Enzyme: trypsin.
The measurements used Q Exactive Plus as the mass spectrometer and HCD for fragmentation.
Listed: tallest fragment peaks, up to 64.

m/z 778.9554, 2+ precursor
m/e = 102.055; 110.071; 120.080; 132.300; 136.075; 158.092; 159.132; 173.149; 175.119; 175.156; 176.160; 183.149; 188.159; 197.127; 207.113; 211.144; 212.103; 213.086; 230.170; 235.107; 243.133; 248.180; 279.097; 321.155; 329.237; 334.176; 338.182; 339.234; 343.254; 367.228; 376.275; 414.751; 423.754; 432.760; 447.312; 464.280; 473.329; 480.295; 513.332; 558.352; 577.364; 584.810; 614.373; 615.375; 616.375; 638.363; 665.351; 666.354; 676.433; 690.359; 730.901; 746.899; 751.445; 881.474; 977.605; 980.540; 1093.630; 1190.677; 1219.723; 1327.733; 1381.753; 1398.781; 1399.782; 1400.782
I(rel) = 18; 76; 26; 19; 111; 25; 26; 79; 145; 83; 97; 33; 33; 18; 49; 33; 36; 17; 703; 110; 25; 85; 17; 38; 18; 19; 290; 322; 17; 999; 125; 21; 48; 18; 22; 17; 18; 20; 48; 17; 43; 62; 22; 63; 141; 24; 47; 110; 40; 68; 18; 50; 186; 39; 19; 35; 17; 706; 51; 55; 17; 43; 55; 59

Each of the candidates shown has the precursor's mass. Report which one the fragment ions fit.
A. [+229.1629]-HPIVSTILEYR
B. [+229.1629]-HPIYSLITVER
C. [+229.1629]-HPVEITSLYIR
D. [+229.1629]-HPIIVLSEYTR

A fits best.

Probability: 99%
Ion assignments:
b(1): 367.228
y(10): 1190.677
whole tag: 230.170
a(1): 339.234
y(2): 338.182
y(1): 175.119
imm. Y: 136.075
imm. H: 110.071
b(9): 1219.723
b(6)-H2O(2+): 423.754
b(3): 577.364
b(4): 676.433
y(7): 881.474
y(2)-NH3: 321.155
y(8): 980.540
int(PI-CO): 183.149
int(PI): 211.144
y(1)-NH3: 158.092
int(LE): 243.133
b(7)-H2O(2+): 480.295
b(7): 977.605
b(6)(2+): 432.760
imm. E: 102.055
y(9): 1093.630
b(2): 464.280